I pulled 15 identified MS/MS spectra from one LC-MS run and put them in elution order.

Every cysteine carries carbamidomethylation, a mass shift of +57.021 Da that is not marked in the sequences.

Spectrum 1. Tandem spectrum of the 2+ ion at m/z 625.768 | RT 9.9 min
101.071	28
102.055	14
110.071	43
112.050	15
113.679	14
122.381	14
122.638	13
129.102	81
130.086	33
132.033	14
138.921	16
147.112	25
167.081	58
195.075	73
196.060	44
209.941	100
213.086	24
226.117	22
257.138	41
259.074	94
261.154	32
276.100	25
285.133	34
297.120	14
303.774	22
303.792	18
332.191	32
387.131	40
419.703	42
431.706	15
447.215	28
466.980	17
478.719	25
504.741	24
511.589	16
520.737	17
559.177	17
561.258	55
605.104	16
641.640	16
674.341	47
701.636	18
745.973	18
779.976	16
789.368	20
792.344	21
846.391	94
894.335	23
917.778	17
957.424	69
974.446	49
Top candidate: EM[Oxidation]QGDLNDANK
Probability correct: 99%
Monoisotopic mass: 1249.5245 Da; Order not fixed by the main ion series: E1-M2
Fragment matches: y1+ 147.112 | y2+ 261.154 | y3+ 332.191 | y4+ 447.215 | y5+ 561.258 | y6+ 674.341 | y7+ 789.368 | y8+ 846.391 | y9+ 974.446 | y1-H2O+ 129.102 | y1-NH3+ 130.086 | y9-NH3+ 957.424 | y9-H2O++ 478.719 | b2-CH4SO+ 213.086 | b2-H2O+ 259.074 | b3-H2O+ 387.131 | b5-H2O+ 559.177 | a1+ 102.055 | int(M[Oxidation]Q) 276.100 | imm. Q 101.071

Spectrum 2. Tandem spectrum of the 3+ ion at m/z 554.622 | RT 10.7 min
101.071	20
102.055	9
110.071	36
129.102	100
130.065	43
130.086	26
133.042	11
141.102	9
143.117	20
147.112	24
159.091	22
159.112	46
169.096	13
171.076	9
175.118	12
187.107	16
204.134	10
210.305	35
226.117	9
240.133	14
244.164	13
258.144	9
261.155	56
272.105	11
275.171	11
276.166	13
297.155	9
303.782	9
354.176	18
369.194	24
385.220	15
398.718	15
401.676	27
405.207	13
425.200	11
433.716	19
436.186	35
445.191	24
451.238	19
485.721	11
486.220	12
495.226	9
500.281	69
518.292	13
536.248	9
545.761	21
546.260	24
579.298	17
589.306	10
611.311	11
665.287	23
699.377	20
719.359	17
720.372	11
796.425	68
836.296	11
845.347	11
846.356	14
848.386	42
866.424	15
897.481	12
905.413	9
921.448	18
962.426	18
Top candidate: KGQHQWTPAQPQQK
Probability correct: 99%
Monoisotopic mass: 1660.8434 Da; Order not fixed by the main ion series: K1-H4, A9-Q10, P11-Q12
Fragment matches: y1+ 147.112 | y2+ 275.171 | y4+ 500.281 | y6+ 699.377 | y7+ 796.425 | y7++ 398.718 | y8+ 897.481 | b4+ 451.238 | b5+ 579.298 | b7+ 866.424 | b7++ 433.716 | y1-H2O+ 129.102 | y1-NH3+ 130.086 | y2-NH3+ 258.144 | y3-H2O+ 385.220 | y5-NH3+ 611.311 | b2-NH3+ 169.096 | b3-NH3+ 297.155 | b7-NH3++ 425.200 | int(QPQ) 354.176 | imm. Q 101.071 | imm. H 110.071 | imm. W 159.091

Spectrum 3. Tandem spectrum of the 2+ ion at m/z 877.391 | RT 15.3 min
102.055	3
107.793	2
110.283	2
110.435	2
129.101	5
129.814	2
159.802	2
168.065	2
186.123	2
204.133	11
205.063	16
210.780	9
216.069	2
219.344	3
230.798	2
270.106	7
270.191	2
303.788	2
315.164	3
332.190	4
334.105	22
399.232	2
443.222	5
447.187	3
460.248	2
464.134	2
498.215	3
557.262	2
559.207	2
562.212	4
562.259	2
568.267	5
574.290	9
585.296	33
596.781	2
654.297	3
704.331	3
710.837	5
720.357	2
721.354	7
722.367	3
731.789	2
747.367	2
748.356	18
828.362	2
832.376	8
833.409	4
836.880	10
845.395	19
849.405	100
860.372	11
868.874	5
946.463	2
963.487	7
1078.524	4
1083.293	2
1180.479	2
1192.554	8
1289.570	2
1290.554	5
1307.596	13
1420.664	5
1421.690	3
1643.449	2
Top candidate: M[Oxidation]GEIDNDNKFNQQGK
Probability correct: 99%
Monoisotopic mass: 1752.7737 Da; Order not fixed by the main ion series: M1-G2, N8-K9, G14-K15
Fragment matches: y2+ 204.133 | y3+ 332.190 | y4+ 460.248 | y5+ 574.290 | y6+ 721.354 | y8+ 963.487 | y9+ 1078.524 | y10+ 1192.554 | y10++ 596.781 | y11+ 1307.596 | y11++ 654.297 | y12+ 1420.664 | y12++ 710.837 | b2+ 205.063 | b3+ 334.105 | b4+ 447.187 | b5+ 562.212 | b10+ 1180.479 | y1-H2O+ 129.101 | y2-H2O+ 186.123 | y3-NH3+ 315.164 | y4-NH3+ 443.222 | y5-NH3+ 557.262 | y6-NH3+ 704.331 | y8-NH3+ 946.463 | y11-H2O+ 1289.570 | y11-NH3+ 1290.554 | b3-CH4SO+ 270.106 | b5-CH4SO+ 498.215 | prec-NH3++ 868.874 | imm. E 102.055

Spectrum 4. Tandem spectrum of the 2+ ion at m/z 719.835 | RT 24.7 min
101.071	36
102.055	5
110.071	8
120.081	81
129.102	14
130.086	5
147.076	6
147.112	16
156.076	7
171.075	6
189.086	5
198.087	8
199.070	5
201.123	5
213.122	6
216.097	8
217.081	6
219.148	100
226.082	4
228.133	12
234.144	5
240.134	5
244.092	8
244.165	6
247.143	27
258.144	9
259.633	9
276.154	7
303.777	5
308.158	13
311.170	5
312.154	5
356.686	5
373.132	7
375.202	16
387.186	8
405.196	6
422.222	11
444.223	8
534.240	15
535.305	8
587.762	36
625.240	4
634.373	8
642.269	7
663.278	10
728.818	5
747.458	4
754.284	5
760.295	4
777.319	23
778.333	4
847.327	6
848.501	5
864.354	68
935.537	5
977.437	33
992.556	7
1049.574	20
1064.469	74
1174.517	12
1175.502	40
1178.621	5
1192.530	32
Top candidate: FVQSLSNEEEEK
Probability correct: 99%
Monoisotopic mass: 1437.6624 Da; Order not fixed by the main ion series: F1-V2
Fragment matches: y1+ 147.112 | y2+ 276.154 | y3+ 405.196 | y4+ 534.240 | y5+ 663.278 | y6+ 777.319 | y7+ 864.354 | y8+ 977.437 | y9+ 1064.469 | y10+ 1192.530 | b2+ 247.143 | b3+ 375.202 | y1-H2O+ 129.102 | y1-NH3+ 130.086 | y2-H2O+ 258.144 | y3-H2O+ 387.186 | y6-NH3+ 760.295 | y7-NH3+ 847.327 | y10-H2O+ 1174.517 | y10-NH3+ 1175.502 | y10-H2O++ 587.762 | b4-H2O+ 444.223 | a2+ 219.148 | int(QS-H2O) 198.087 | int(SL) 201.123 | int(QS) 216.097 | int(NE-H2O) 226.082 | int(VQ) 228.133 | int(NE) 244.092 | int(NEE) 373.132 | imm. Q 101.071 | imm. E 102.055 | imm. F 120.081
Likely co-fragmented peptide: SSSEGGSTIVISTSK, 2+, precursor 720.36. Ions: y2+ 234.144 | y4+ 422.222 | y5+ 535.305 | y6+ 634.373 | y7+ 747.458 | y8+ 848.501 | y9+ 935.537 | y10+ 992.556 | y11+ 1049.574 | y12+ 1178.621

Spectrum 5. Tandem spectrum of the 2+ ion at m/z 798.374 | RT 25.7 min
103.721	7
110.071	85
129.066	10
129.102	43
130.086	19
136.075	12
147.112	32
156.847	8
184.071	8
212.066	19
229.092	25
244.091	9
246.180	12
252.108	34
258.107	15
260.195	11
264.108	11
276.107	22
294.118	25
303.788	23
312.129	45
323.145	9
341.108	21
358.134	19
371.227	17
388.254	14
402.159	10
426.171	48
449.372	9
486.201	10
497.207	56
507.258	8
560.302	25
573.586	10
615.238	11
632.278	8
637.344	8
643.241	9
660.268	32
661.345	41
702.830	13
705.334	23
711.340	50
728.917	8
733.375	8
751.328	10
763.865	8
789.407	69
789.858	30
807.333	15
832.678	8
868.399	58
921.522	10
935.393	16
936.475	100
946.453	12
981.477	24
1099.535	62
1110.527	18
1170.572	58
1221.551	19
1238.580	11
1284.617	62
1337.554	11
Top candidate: SSHNAYFGATGDQLK
Probability correct: 99%
Monoisotopic mass: 1594.7376 Da; Order not fixed by the main ion series: G8-A9, G11-D12
Fragment matches: y1+ 147.112 | y2+ 260.195 | y3+ 388.254 | y5+ 560.302 | y6+ 661.345 | y8+ 789.407 | y9+ 936.475 | y10+ 1099.535 | y11+ 1170.572 | y12+ 1284.617 | y13++ 711.340 | b3+ 312.129 | b4+ 426.171 | b5+ 497.207 | b6+ 660.268 | b7+ 807.333 | b9+ 935.393 | y1-H2O+ 129.102 | y1-NH3+ 130.086 | y3-NH3+ 371.227 | y13-NH3++ 702.830 | b3-H2O+ 294.118 | b6-NH3+ 643.241 | a6+ 632.278 | prec-NH3++ 789.858 | int(GA) 129.066 | int(DQ) 244.091 | int(HN) 252.108 | int(HNA) 323.145 | int(TGDQ) 402.159 | imm. H 110.071 | imm. Y 136.075

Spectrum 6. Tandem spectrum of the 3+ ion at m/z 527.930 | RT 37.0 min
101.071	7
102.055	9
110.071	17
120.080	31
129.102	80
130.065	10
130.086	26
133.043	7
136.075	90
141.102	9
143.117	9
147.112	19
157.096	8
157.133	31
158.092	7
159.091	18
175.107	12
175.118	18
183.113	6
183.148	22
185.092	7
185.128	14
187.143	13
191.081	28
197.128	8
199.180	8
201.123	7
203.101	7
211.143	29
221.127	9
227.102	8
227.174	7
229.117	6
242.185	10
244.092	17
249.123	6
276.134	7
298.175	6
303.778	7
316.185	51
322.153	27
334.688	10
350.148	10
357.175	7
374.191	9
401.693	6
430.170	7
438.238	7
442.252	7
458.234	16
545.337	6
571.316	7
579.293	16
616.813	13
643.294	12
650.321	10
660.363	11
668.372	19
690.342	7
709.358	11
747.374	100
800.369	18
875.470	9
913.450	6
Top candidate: TTFTDDQIDKLER
Probability correct: 90%
Monoisotopic mass: 1580.7682 Da; Order not fixed by the main ion series: F3-I8, K10-E12
Fragment matches: y1+ 175.118 | y4+ 545.337 | y5+ 660.363 | y11++ 690.342 | b2+ 203.101 | y1-NH3+ 158.092 | y7-H2O++ 442.252 | b2-H2O+ 185.092 | a2+ 175.107 | imm. Q 101.071 | imm. E 102.055 | imm. F 120.080

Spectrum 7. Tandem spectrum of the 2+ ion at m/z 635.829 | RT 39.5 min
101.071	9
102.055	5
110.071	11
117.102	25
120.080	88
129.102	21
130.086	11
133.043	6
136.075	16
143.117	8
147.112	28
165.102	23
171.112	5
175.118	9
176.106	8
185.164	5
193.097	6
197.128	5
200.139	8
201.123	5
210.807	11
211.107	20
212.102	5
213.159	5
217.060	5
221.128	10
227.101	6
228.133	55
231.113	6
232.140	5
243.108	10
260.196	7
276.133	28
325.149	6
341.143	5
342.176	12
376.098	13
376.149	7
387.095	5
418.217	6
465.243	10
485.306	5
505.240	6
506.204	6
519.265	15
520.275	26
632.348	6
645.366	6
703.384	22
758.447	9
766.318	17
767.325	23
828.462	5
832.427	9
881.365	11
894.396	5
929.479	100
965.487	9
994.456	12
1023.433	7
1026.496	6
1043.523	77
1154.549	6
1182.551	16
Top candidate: VQNPEALTWGR
Probability correct: 99%
Monoisotopic mass: 1269.6466 Da; Order not fixed by the main ion series: V1-Q2
Fragment matches: y1+ 175.118 | y2+ 232.140 | y3+ 418.217 | y4+ 519.265 | y5+ 632.348 | y6+ 703.384 | y7+ 832.427 | y8+ 929.479 | y8++ 465.243 | y9+ 1043.523 | b2+ 228.133 | b3+ 342.176 | y9-NH3+ 1026.496 | y10-NH3+ 1154.549 | b2-NH3+ 211.107 | b3-NH3+ 325.149 | a2+ 200.139 | int(NPE) 341.143 | imm. Q 101.071 | imm. E 102.055

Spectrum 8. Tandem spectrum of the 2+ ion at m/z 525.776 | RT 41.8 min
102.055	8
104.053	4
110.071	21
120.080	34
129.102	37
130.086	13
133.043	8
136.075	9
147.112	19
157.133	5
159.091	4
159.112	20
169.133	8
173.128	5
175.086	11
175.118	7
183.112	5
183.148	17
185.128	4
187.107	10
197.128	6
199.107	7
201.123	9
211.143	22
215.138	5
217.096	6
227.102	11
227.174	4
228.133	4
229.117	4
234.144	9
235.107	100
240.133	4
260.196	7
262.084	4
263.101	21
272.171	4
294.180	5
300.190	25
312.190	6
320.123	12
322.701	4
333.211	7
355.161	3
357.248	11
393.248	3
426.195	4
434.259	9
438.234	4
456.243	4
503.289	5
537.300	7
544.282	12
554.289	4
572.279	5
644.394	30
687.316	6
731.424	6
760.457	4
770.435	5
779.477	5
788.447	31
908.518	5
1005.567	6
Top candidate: DFGSPLTVSK
Probability correct: 99%
Monoisotopic mass: 1049.5393 Da; Order not fixed by the main ion series: D1-F2, P5-L6
Fragment matches: y1+ 147.112 | y2+ 234.144 | y3+ 333.211 | y4+ 434.259 | y6+ 644.394 | y6++ 322.701 | y7+ 731.424 | y8+ 788.447 | b2+ 263.101 | b3+ 320.123 | y1-H2O+ 129.102 | y1-NH3+ 130.086 | y8-H2O+ 770.435 | a2+ 235.107 | int(VS-CO) 159.112 | int(TV-CO) 173.128 | int(TV-H2O) 183.112 | int(PL-CO) 183.148 | int(VS) 187.107 | int(LT-H2O) 197.128 | int(TV) 201.123 | int(PL) 211.143 | int(LT) 215.138 | int(PLT-H2O) 294.180 | int(PLT) 312.190 | imm. F 120.080

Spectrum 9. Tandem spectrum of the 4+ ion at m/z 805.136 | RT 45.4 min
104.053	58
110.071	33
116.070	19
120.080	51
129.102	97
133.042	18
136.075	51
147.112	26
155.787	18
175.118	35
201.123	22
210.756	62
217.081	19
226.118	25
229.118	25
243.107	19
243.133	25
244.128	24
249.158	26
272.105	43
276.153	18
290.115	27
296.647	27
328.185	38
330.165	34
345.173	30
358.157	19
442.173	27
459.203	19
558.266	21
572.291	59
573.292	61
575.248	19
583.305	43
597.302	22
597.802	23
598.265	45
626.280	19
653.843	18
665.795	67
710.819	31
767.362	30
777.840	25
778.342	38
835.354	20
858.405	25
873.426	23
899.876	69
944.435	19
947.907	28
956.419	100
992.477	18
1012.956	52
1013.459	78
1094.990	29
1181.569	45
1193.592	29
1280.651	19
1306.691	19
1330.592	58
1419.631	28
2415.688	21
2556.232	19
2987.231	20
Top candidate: KDTVTKDELYILEDSHPQCSFIGHNDR
Probability correct: 90%
Monoisotopic mass: 3216.5146 Da; Order not fixed by the main ion series: K1-D2, V4-Y10, S15-H16, P17-I22, G23-D26
Fragment matches: y1+ 175.118 | y5+ 598.265 | y11+ 1330.592 | y11++ 665.795 | y13++ 777.840 | y14++ 835.354 | y15++ 899.876 | y16++ 956.419 | y17++ 1012.956 | b2+ 244.128 | b3+ 345.173 | b10+ 1193.592 | b10++ 597.302 | b11+ 1306.691 | b11++ 653.843 | y16-NH3++ 947.907 | b2-H2O+ 226.118 | b6-H2O++ 328.185 | int(DEL) 358.157 | imm. H 110.071 | imm. F 120.080 | imm. C(cam) 133.042 | imm. Y 136.075 | b10++ M+1 597.802 | y13++ M+1 778.342 | y17++ M+1 1013.459

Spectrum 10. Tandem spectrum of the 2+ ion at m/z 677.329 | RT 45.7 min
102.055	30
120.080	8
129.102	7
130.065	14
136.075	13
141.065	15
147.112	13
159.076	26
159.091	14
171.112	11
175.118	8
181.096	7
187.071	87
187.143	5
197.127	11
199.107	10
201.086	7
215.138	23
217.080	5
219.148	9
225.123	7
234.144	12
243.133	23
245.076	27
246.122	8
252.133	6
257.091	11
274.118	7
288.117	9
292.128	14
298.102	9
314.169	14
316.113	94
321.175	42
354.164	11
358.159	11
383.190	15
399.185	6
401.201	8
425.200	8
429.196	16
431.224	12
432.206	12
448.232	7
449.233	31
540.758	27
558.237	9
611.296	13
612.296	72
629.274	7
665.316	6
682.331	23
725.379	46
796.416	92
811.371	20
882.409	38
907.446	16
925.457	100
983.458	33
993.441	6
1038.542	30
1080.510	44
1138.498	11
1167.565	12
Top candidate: ADELEALYQSSK
Probability correct: 99%
Monoisotopic mass: 1352.6460 Da; Order not fixed by the main ion series: A1-D2
Fragment matches: y1+ 147.112 | y2+ 234.144 | y3+ 321.175 | y4+ 449.233 | y5+ 612.296 | y6+ 725.379 | y7+ 796.416 | y8+ 925.457 | y9+ 1038.542 | b2+ 187.071 | b3+ 316.113 | b4+ 429.196 | b5+ 558.237 | b6+ 629.274 | y1-H2O+ 129.102 | y4-H2O+ 431.224 | y4-NH3+ 432.206 | y8-H2O+ 907.446 | b3-H2O+ 298.102 | a2+ 159.076 | a3+ 288.117 | a4+ 401.201 | int(EA) 201.086 | int(EL-CO) 215.138 | int(DE-CO) 217.080 | int(EL-H2O) 225.123 | int(EL) 243.133 | int(DE) 245.076 | int(YQ) 292.128 | int(LEA) 314.169 | int(DEL) 358.159 | imm. E 102.055 | imm. Y 136.075

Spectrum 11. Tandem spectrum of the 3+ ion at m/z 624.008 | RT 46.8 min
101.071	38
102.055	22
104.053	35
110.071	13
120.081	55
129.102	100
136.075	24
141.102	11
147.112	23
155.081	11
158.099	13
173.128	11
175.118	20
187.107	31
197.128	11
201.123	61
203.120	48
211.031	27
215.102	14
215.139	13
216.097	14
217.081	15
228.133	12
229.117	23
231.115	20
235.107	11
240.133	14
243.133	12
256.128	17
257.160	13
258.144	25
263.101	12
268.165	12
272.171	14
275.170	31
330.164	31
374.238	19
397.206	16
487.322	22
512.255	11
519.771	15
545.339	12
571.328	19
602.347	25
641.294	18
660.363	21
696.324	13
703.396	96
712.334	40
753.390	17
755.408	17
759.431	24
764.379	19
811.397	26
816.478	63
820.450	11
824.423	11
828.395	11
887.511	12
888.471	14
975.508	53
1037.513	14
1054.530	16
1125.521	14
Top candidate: MVKPGIENNAITDLVQK
Probability correct: 99%
Monoisotopic mass: 1869.0030 Da; Order not fixed by the main ion series: M1-V2, K3-E7
Fragment matches: y1+ 147.112 | y2+ 275.170 | y3+ 374.238 | y4+ 487.322 | y5+ 602.347 | y6+ 703.396 | y7+ 816.478 | y8+ 887.511 | y15++ 820.450 | b2+ 231.115 | b7+ 755.408 | b10+ 1054.530 | y1-H2O+ 129.102 | y2-H2O+ 257.160 | y2-NH3+ 258.144 | b10-NH3+ 1037.513 | a2+ 203.120 | int(PGI) 268.165 | int(ITD) 330.164 | int(PGIE) 397.206 | imm. Q 101.071 | imm. E 102.055 | imm. M 104.053

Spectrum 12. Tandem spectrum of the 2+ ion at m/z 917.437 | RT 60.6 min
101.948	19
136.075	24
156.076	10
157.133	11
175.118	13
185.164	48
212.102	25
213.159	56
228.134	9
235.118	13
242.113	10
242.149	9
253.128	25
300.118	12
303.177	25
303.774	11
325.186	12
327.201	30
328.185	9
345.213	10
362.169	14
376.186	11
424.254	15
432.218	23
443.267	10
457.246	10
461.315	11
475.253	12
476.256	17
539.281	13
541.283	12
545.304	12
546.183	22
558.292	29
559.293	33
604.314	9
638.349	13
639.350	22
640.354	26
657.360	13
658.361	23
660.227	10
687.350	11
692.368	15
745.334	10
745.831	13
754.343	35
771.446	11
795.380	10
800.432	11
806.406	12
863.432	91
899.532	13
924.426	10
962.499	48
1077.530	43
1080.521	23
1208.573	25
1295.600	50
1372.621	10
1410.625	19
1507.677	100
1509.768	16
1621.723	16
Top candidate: VINPDSMDVGNFIEQR
Probability correct: 99%
Monoisotopic mass: 1832.8727 Da; Order not fixed by the main ion series: V1-I2
Fragment matches: y1+ 175.118 | y2+ 303.177 | y3+ 432.218 | y4+ 545.304 | y5+ 692.368 | y6+ 806.406 | y7+ 863.432 | y8+ 962.499 | y9+ 1077.530 | y10+ 1208.573 | y11+ 1295.600 | y12+ 1410.625 | y13+ 1507.677 | y13++ 754.343 | y14+ 1621.723 | b2+ 213.159 | b3+ 327.201 | b4+ 424.254 | b5+ 539.281 | y13-H2O++ 745.334 | y13-NH3++ 745.831 | a2+ 185.164 | int(NP) 212.102 | int(IN) 228.134 | int(PDS) 300.118 | int(INP) 325.186 | int(PDSMD) 546.183

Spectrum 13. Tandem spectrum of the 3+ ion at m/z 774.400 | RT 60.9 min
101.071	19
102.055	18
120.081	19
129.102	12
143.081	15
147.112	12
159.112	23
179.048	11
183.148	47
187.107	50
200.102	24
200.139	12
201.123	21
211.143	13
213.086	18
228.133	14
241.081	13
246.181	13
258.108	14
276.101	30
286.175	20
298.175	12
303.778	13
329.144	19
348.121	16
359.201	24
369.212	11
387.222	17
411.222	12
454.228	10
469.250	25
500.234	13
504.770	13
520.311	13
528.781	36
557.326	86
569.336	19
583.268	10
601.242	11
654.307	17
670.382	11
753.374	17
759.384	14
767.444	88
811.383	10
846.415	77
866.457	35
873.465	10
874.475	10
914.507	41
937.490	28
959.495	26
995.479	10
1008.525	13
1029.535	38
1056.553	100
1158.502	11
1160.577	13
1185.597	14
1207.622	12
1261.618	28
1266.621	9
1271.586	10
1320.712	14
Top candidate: LPDIQEAVAAQEPISSDPDVVK
Probability correct: 99%
Monoisotopic mass: 2320.1798 Da; Order not fixed by the main ion series: L1-P2, D3-V8, S16-D17, P18-V20
Fragment matches: y1+ 147.112 | y2+ 246.181 | y5+ 557.326 | y7+ 759.384 | y8+ 846.415 | y9+ 959.495 | y10+ 1056.553 | y10++ 528.781 | y11+ 1185.597 | b2+ 211.143 | b8+ 866.457 | b9+ 937.490 | b10+ 1008.525 | y1-H2O+ 129.102 | a2+ 183.148 | a3+ 298.175 | int(QEA) 329.144 | int(PDVV) 411.222 | int(PDIQ) 454.228 | int(PISSD) 500.234 | int(PDIQE) 583.268 | int(PDIQEA) 654.307 | imm. Q 101.071 | imm. E 102.055

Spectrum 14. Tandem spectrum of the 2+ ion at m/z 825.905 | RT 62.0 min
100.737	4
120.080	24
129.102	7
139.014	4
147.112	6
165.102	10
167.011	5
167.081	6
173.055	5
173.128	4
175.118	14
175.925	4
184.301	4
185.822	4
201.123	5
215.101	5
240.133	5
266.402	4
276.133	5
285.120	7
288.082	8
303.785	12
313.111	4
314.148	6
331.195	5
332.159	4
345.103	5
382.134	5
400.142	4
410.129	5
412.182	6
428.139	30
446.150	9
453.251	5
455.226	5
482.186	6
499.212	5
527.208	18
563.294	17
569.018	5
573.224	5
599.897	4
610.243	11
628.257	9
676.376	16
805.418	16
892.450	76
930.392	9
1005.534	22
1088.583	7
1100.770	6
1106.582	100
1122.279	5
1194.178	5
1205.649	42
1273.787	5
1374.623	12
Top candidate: DGDGTVTISELGTVMR
Probability correct: 99%
Monoisotopic mass: 1649.7931 Da; Order not fixed by the main ion series: D1-G2, G12-M15
Fragment matches: y1+ 175.118 | y5+ 563.294 | y6+ 676.376 | y7+ 805.418 | y8+ 892.450 | y9+ 1005.534 | y10+ 1106.582 | y11+ 1205.649 | b2+ 173.055 | b3+ 288.082 | b4+ 345.103 | b5+ 446.150 | b5-H2O+ 428.139 | b6-H2O+ 527.208 | b7-H2O+ 628.257 | int(TV-CO) 173.128 | int(TV) 201.123 | int(TVM) 332.159

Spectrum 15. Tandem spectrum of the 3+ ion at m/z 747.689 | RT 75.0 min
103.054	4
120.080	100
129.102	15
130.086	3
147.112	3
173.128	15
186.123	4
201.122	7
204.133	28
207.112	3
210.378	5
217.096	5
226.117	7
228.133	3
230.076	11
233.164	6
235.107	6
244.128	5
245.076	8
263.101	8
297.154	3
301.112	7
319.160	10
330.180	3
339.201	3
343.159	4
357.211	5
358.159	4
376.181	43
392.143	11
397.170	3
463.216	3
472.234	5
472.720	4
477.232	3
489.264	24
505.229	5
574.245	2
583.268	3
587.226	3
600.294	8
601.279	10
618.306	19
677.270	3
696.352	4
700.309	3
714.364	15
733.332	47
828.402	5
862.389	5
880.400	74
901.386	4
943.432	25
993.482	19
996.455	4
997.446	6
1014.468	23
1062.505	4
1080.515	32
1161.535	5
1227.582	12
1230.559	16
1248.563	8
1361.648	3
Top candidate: DKLDEINDAFSLFDEIGDGK
Probability correct: 99%
Monoisotopic mass: 2240.0485 Da; Order not fixed by the main ion series: D1-K2
Fragment matches: y1+ 147.112 | y2+ 204.133 | y3+ 319.160 | y4+ 376.181 | y5+ 489.264 | y6+ 618.306 | y7+ 733.332 | y8+ 880.400 | y9+ 993.482 | y10+ 1080.515 | y11+ 1227.582 | b2+ 244.128 | b3+ 357.211 | b4+ 472.234 | b5+ 601.279 | b6+ 714.364 | b7+ 828.402 | b8+ 943.432 | b9+ 1014.468 | b10+ 1161.535 | b11+ 1248.563 | b12+ 1361.648 | y1-H2O+ 129.102 | y1-NH3+ 130.086 | y2-H2O+ 186.123 | y6-H2O+ 600.294 | y8-H2O+ 862.389 | y10-H2O+ 1062.505 | b2-H2O+ 226.117 | b3-H2O+ 339.201 | b5-H2O+ 583.268 | b6-H2O+ 696.352 | b8-H2O++ 463.216 | b9-H2O+ 996.455 | b9-NH3+ 997.446 | b11-H2O+ 1230.559 | int(SL-CO) 173.128 | int(SL) 201.122 | int(FS-CO) 207.112 | int(FS-H2O) 217.096 | int(IN) 228.133 | int(ND) 230.076 | int(FS) 235.107 | int(DE) 245.076 | int(FD) 263.101 | int(NDA) 301.112 | int(IND) 343.159 | int(LDE) 358.159 | int(FDE) 392.143 | int(LFDE) 505.229 | imm. F 120.080

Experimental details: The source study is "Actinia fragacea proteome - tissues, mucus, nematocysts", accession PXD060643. The biological source of the sample is Actinia fragacea. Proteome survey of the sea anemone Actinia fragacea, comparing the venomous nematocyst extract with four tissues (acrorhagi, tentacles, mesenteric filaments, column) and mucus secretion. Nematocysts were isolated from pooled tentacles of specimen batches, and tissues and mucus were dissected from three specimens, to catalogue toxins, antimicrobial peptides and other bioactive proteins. Sample details: extract: SDT buffer protein extract, trypsin digest. The protease used was trypsin. Acquired on Q Exactive HF with HCD.